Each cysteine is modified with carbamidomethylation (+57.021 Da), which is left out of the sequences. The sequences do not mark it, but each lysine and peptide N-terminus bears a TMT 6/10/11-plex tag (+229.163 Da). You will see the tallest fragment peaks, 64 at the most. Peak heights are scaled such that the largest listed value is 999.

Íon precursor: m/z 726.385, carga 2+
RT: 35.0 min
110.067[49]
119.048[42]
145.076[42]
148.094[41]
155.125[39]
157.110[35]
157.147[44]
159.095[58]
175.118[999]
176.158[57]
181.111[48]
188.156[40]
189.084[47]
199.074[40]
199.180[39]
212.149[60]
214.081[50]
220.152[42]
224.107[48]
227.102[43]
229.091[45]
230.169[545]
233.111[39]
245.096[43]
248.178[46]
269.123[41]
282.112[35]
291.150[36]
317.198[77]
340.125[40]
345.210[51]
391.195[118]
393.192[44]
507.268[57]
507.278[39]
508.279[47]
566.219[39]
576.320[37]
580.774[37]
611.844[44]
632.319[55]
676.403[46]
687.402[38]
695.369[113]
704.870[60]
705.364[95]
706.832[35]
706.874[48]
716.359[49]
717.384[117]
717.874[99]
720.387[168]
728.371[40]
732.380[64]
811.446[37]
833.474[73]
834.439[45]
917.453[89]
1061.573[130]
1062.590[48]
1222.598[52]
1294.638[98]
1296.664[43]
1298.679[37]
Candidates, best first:
* YNNVLLDTDR | confident, 98%
Calculated monoisotopic mass: 1450.7619 Da
Intensity explained: 48%
Cleavages seen: 5 of 9
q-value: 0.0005
Measured neutral mass: 1450.755 Da
Ions assigned:
110.067[49] [unknown]
119.048[42] [unknown]
145.076[42] [unknown]
148.094[41] [unknown]
155.125[39] [unknown]
157.110[35] [y1-18]
157.147[44] [unknown]
159.095[58] [unknown]
175.118[999] [y1]
176.158[57] [unknown]
181.111[48] [unknown]
188.156[40] [unknown]
189.084[47] [unknown]
199.074[40] [unknown]
199.180[39] [unknown]
212.149[60] [unknown]
214.081[50] [unknown]
220.152[42] [unknown]
224.107[48] [unknown]
227.102[43] [unknown]
229.091[45] [unknown]
230.169[545] [intact tag]
233.111[39] [unknown]
245.096[43] [unknown]
248.178[46] [unknown]
269.123[41] [unknown]
282.112[35] [unknown]
291.150[36] [unknown]
317.198[77] [unknown]
340.125[40] [unknown]
345.210[51] [unknown]
391.195[118] [y3]
393.192[44] [unknown]
507.268[57] [unknown]
507.278[39] [b2]
508.279[47] [unknown]
566.219[39] [unknown]
576.320[37] [unknown]
580.774[37] [unknown]
611.844[44] [unknown]
632.319[55] [unknown]
676.403[46] [unknown]
687.402[38] [unknown]
695.369[113] [unknown]
704.870[60] [unknown]
705.364[95] [unknown]
706.832[35] [unknown]
706.874[48] [unknown]
716.359[49] [unknown]
717.384[117] [p-18(2+)]
717.874[99] [p-17(2+)]
720.387[168] [b4]
728.371[40] [unknown]
732.380[64] [y6]
811.446[37] [unknown]
833.474[73] [b5]
834.439[45] [unknown]
917.453[89] [unknown]
1061.573[130] [b7]
1062.590[48] [unknown]
1222.598[52] [unknown]
1294.638[98] [unknown]
1296.664[43] [unknown]
1298.679[37] [unknown]

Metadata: Digestion of the proteins employed trypsin.